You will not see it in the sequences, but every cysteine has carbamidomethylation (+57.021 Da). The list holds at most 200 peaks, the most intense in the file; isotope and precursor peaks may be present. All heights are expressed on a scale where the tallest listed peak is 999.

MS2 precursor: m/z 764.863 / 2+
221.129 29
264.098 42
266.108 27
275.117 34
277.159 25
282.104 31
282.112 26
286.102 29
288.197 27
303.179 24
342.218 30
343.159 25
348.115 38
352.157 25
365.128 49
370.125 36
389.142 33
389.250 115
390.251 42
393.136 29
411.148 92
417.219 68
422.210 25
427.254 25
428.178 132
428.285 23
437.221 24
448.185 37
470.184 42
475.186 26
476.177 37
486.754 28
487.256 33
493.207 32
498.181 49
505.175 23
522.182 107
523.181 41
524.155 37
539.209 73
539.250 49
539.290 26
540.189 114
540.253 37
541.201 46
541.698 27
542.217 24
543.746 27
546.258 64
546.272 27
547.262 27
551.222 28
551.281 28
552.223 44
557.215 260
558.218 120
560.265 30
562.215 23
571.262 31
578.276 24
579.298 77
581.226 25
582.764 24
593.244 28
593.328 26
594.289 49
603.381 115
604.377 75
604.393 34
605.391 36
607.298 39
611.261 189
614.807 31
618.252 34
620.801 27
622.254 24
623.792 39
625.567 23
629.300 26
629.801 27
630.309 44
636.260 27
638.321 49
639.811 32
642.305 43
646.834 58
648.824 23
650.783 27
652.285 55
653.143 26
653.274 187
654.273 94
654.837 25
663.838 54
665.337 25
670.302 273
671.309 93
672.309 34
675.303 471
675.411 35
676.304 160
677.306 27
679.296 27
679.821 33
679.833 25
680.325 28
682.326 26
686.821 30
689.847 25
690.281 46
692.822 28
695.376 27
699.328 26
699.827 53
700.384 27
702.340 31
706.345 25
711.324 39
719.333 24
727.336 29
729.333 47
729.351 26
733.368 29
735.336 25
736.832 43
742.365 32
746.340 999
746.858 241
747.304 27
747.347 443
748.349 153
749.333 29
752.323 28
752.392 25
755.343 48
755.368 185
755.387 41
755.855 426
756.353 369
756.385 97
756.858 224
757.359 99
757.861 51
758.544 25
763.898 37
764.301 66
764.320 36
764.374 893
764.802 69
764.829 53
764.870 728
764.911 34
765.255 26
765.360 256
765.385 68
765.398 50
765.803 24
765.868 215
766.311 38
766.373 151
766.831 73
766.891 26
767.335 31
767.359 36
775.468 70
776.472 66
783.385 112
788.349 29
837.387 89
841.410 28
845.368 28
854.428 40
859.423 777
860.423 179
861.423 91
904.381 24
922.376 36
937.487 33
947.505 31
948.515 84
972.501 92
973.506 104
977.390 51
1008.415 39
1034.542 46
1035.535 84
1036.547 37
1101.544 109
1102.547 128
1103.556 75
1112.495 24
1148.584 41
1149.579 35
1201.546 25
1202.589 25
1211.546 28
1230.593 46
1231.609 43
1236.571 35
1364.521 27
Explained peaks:
- 303.179: y2
- 417.219: y3
- 546.258: y4
- 675.303: y5
- 746.340: y6
- 859.423: y7
- 972.501: y8
- 486.754: y8²⁺
- 1101.544: y9
- 551.281: y9²⁺
- 1230.593: y10
- 679.821: y11²⁺
- 428.178: b3
- 557.215: b4
- 670.302: b5
- 783.385: b6
- 854.428: b7
- 1112.495: b9
- 841.410: y7-H2O
- 607.298: y10-NH3²⁺
- 282.104: b2-NH3
- 411.148: b3-NH3
- 539.209: b4-H2O
- 540.189: b4-NH3
- 652.285: b5-H2O
- 653.274: b5-NH3
- 837.387: b7-NH3
- 642.305: a5
- 755.387: a6
- 755.855: precursor-H2O²⁺
- 427.254: int(ELLA)
- 487.256: y8²⁺ 13C
- 547.262: y4 13C
- 558.218: b4 13C
- 654.273: b5-NH3 13C
- 671.309: b5 13C
- 672.309: b5 13C2
- 676.304: y5 13C
- 677.306: y5 13C2
- 680.325: y11²⁺ 13C
- 747.347: y6 13C
- 748.349: y6 13C2
- 756.353: precursor-H2O²⁺ 13C
- 756.858: precursor-H2O²⁺ 13C2
- 757.359: precursor-H2O²⁺ 13C3
- 860.423: y7 13C
- 861.423: y7 13C2
- 973.506: y8 13C
- 1102.547: y9 13C
- 1103.556: y9 13C2
Proposed peptide: [+42.0106]-QQEELLAEENQR
Posterior probability: 80%
Alternative assignments: none of these (20%)

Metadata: The sample originates from Homo sapiens. Experimental condition: strain: HIEC-6; treatment: control IgG pull-down; extract: immunoprecipitation. The proteins had been digested by trypsin. These spectra were measured on Bruker Daltonics timsTOF series.